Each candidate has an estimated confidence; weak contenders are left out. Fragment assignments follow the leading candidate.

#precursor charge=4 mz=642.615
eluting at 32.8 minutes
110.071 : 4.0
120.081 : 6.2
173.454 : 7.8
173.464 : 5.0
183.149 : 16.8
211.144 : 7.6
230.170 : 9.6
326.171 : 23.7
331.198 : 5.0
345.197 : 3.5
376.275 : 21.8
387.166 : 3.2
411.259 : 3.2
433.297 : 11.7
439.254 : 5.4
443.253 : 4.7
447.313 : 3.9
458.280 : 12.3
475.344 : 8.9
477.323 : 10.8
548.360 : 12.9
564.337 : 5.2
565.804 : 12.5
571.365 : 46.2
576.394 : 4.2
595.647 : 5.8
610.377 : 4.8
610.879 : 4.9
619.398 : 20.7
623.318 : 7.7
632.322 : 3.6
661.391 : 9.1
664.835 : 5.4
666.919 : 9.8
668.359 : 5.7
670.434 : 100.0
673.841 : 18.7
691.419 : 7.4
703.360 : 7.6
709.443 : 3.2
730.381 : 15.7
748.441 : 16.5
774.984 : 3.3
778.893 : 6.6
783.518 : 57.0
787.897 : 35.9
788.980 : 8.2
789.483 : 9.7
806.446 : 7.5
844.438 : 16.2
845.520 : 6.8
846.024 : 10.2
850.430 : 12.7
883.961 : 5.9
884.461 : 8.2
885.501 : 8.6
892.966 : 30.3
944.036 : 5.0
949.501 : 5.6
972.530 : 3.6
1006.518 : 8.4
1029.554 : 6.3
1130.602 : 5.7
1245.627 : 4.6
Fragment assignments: 376.275 (y_1+ +K[TMT6plex]); 477.323 (y_2+ +T); 548.360 (y_3+ +A); 619.398 (y_4+ +A); 748.441 (y_5+ +E); 885.501 (y_6+ +H); 443.253 (y_6++); 972.530 (y_7+ +S); 1029.554 (y_8+ +G); 1130.602 (y_9+ +T); 565.804 (y_9++); 1245.627 (y_10+ +D); 623.318 (y_10++); 673.841 (y_11++ +T); 730.381 (y_12++ +L); 787.897 (y_13++ +D); 844.438 (y_14++ +L); 892.966 (y_15++ +P); 595.647 (y_15+++); 949.501 (y_16++ +L); 345.197 (b_1+ +[TMT6plex]-D); 458.280 (b_2+ +I); 571.365 (b_3+ +L); 670.434 (b_4+ +V); 783.518 (b_5+ +L); 664.835 (y_11-H2O++); 778.893 (y_13-H2O++); 883.961 (y_15-H2O++); 183.149 (internal LP-CO); 211.144 (internal LP); 326.171 (internal PLD); 439.254 (internal LPLD); 110.071 (imm(H)); 230.170 (whole tag); 884.461 (y_15-H2O++ iso1)
Leading candidate: [TMT6plex]-DILVLPLDLTDTGSHEAATK[TMT6plex]
How sure: secure
Mods: a TMT 6/10/11-plex tag on the N-terminus and a TMT 6/10/11-plex tag on K20 | Molecular formula: C108[13C]8H193N25[15N]2O37 | Theoretical neutral mass: 2566.4260 Da | Matched intensity: 75% | Backbone bonds with an ion: 19 of 19 | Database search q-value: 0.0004 | Protein: Dehydrogenase/reductase SDR family member 7 (DHRS7, Q9Y394) | Species: Homo sapiens | Measured neutral mass: 2566.431 Da | Stretches of unproven order: none

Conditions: Species: Homo sapiens. Sample conditions: material: sperm from semen; clinical group: normal. The proteins had been digested by trypsin. These are HCD spectra acquired on Orbitrap Fusion.